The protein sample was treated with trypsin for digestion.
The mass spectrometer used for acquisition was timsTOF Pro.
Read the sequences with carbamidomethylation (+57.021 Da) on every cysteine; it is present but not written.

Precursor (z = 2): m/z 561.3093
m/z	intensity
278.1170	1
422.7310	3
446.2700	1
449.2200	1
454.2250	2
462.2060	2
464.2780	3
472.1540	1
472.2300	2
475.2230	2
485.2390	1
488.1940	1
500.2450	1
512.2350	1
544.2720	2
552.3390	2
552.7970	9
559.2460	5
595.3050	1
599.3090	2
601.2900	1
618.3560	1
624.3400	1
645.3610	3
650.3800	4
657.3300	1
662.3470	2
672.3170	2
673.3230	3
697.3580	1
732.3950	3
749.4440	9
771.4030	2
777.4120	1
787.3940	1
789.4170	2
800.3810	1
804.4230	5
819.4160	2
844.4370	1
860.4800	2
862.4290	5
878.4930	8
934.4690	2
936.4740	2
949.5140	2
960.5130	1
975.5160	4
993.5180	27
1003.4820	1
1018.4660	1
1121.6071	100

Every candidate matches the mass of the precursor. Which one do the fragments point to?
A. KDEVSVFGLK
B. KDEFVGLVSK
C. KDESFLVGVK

A, which is KDEVSVFGLK. The b and y ion matches total 7 for A, 5 for B and 5 for C.

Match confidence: very strong, 99%
Fragment ions: y4 at 464.2780; y6 +SV at 650.3800; y7 +V at 749.4440; y8 +E at 878.4930; y9 +D at 993.5180; b4 at 472.2300; b8 at 862.4290; b9 +L at 975.5160; y4-H2O at 446.2700; y8-H2O at 860.4800; b4-H2O at 454.2250; b7-H2O at 787.3940; parent-NH3++ at 552.7970; parent at 1121.6071